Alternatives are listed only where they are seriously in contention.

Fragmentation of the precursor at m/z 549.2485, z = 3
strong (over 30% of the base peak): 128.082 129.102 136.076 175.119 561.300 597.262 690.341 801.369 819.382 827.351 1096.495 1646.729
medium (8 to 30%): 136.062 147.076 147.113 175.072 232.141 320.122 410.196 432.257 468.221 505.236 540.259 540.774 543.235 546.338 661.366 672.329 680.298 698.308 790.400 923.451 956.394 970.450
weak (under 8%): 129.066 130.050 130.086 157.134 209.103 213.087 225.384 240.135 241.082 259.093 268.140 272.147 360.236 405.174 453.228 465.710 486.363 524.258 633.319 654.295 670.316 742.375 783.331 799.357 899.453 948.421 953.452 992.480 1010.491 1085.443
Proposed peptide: [-17.0265]-QRAEETEEEEKER, 0.99
Mods: cyclisation to pyroglutamate on the N-terminus | Chemical formula: C65H104N20O30 | Backbone bonds with an ion: 9 of 12 | Protein: GTP cyclohydrolase 1 (FOL2, P51601) | Observed mass: 1644.724 Da | Residues whose order the peaks leave open: Q1-R2, A3-E4, K11-E12
Peak assignments: 175.119 is y1, 432.257 is y3, 561.300 is y4, 690.341 is y5, 819.382 is y6, 410.196 is y6^2, 948.421 is y7, 268.140 is b2, 468.221 is b4, 597.262 is b5, 698.308 is b6, 827.351 is b7, 956.394 is b8, 1085.443 is b9, 272.147 is y4-H2O^2, 672.329 is y5-H2O, 801.369 is y6-H2O, 465.710 is y7-H2O^2, 680.298 is b6-H2O, 405.174 is b7-H2O^2, 670.316 is a6, 799.357 is a7, 543.235 is parent-H2O^3, 241.082 is int EE-H2O, 259.093 is int EE

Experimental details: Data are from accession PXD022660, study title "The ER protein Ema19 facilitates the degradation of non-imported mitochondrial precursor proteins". Organisms in this study: Chlamydomonas reinhardtii and Saccharomyces cerevisiae. Recorded for this sample: material: cell lysate; medium: full medium with 2% glucose; extract: GFP-Trap co-immunoprecipitation, on-bead tryptic digest. The enzyme used for digestion was trypsin. The peptides were measured on Q Exactive HF. The software merged each recognised isotope cluster into one peak at charge 1.